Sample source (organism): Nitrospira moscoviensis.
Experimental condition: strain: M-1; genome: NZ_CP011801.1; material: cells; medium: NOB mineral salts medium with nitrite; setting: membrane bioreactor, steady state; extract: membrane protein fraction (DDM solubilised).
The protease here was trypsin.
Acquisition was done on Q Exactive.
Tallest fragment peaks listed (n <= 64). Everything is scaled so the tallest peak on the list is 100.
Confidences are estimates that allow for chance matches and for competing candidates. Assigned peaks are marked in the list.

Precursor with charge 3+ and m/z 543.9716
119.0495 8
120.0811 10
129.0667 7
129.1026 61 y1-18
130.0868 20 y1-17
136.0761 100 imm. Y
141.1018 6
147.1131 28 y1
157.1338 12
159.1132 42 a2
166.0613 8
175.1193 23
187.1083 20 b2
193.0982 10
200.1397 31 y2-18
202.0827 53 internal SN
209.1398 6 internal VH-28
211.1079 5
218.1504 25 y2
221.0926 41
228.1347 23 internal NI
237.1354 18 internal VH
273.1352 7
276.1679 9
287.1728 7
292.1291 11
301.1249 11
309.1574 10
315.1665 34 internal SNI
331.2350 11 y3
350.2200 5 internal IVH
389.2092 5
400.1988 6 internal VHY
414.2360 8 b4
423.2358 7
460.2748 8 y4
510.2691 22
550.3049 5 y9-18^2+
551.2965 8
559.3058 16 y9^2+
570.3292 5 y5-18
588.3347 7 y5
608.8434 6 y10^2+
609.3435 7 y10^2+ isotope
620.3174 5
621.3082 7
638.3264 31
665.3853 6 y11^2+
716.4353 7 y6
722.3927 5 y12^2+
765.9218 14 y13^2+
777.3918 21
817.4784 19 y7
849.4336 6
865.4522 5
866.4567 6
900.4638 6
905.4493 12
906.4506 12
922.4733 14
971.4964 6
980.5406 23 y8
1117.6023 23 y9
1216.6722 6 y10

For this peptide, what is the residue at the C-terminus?
Lysine, K.

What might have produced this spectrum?
VSNIVHYTKQELAK, 0.99

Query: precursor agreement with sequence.
Referenced to the computed m/z of 543.9701, the error is +2.7 ppm.

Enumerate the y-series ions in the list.
y1, y2, y3, y4, y5, y6, y7, y8, y9, y10, y11, y12 and y13.